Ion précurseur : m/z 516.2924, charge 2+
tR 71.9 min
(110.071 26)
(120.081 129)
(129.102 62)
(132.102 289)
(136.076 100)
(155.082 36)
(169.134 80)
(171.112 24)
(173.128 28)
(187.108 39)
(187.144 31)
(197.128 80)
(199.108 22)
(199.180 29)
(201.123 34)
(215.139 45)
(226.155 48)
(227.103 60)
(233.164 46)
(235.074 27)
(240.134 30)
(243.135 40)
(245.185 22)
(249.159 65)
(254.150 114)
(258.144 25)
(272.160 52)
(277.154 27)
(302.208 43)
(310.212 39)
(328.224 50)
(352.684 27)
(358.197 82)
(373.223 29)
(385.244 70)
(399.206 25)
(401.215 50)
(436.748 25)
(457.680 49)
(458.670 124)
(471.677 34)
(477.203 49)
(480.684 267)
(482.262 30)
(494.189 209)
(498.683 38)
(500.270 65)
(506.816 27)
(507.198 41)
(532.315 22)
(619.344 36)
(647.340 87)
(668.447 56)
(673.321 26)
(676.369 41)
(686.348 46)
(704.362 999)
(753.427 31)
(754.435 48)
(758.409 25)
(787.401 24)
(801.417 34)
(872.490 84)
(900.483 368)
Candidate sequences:
1. KEEIFGPVL (confidence 99%)
Elemental formula: C49H78N10O14 | Monoisotopic mass: 1030.5699 Da | Precursor mass error: +0.3 ppm | Precursor neutral mass: 1030.570 Da
Peak labels: imm(F) = 120.08; y1 = 132.10; int(GP) = 155.08; int(PV-CO) = 169.13; int(PV) = 197.13; int(EI-CO) = 215.14; b2-H2O = 240.13; int(EI) = 243.14; int(GPV) = 254.15; b2 = 258.14; y3-H2O = 310.21; y3 = 328.22; b6^2+ = 352.68; y4 = 385.24; b7^2+ = 401.22; b4-H2O = 482.26; b4 = 500.27; y5 = 532.32; a5 = 619.34; b5 = 647.34; a6 = 676.37; b6-H2O = 686.35; b6 = 704.36; b7 = 801.42; a8 = 872.49; b8 = 900.48

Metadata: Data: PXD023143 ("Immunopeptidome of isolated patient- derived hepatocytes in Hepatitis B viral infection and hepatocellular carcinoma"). The sample derives from Homo sapiens. The sample: extract: HLA-I bound peptides (immunoprecipitation). Protease: none. Instrument: Orbitrap Fusion Lumos; fragmentation: HCD.